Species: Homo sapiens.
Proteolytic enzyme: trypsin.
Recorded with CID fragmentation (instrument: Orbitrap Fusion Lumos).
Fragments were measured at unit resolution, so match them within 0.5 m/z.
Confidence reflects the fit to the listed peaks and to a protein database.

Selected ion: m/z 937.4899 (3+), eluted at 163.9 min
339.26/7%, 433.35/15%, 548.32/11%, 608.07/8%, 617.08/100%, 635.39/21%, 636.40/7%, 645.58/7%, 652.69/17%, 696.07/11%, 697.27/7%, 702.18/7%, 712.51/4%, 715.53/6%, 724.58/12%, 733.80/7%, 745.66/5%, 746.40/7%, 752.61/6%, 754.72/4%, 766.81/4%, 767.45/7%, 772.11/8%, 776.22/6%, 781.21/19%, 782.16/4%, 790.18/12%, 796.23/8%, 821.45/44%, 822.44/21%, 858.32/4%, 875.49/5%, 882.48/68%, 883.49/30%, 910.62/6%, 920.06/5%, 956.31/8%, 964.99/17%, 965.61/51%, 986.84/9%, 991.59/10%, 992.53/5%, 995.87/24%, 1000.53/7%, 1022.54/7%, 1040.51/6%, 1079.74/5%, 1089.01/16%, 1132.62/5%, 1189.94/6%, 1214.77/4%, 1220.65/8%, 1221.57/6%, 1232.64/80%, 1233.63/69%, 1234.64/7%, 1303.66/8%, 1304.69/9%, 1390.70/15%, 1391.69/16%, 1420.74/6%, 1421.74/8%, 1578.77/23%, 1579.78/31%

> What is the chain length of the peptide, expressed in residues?
Its length is 26 residues.

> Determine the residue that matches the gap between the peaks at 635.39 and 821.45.
With a residue mass of 186.08, tryptophan (W) matches the gap of 186.06.

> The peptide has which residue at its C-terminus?
Lysine, K.

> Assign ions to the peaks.
y2 +GK(tmt) 433.35; y3 +D 548.32; y4 +S 635.39; y5 +W 821.45; y7 +GI 991.59; y10 +PGS 1232.64; y10^2 617.08; y11 +A 1303.66; y11^2 652.69; y12 +S 1390.70; y12^2 696.07; y13^2 +I 752.61; y17^2 964.99; b9 882.48; b12 +PLQ 1220.65; b14 +SI 1420.74; b16 +SA 1578.77; b16^2 790.18; b19^2 +PGS 910.62; b21^2 +GI 995.87; b22^2 +W 1089.01; b16-18^2 781.21; b22-18^2 1079.74; b21-18^2 or b21-17^2 986.84; y4 13C 636.40; y5 13C 822.44; b9 13C 883.49; y7 13C 992.53; b12 13C 1221.57; y10 13C 1233.63; y12 13C 1391.69

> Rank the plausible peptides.
THSGLTDGIPLQSISAPGSGIWSDGK(tmt)
Estimated probability: 99%

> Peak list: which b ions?
b9, b12, b14, b16, b19, b21 and b22.

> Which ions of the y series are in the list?
y2, y3, y4, y5, y7, y10, y11, y12, y13 and y17.

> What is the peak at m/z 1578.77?
m/z 1578.77 is b16: the first 16 residues (THSGLTDGIPLQSISA), charge 1+.

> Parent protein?
CCR4-NOT transcription complex subunit 1 (CNOT1, A5YKK6), residues 300 to 325.